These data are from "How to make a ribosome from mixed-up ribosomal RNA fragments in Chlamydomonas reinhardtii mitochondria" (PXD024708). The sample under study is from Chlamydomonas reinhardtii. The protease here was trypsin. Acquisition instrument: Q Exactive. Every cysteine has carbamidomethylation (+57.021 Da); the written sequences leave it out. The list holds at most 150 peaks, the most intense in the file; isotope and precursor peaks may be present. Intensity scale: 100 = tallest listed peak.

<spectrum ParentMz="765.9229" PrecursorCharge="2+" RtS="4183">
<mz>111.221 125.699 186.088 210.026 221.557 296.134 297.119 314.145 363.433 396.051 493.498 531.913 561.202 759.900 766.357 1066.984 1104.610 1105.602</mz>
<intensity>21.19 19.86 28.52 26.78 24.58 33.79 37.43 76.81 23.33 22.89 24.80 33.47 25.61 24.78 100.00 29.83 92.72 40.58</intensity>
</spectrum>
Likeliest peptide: QGQIPPLHWLWR (low, 45%)
Measured neutral mass: 1529.831 Da
Annotated peaks: 1104.610 = y8, 186.088 = b2, 314.145 = b3, 296.134 = b3-H2O, 297.119 = b3-NH3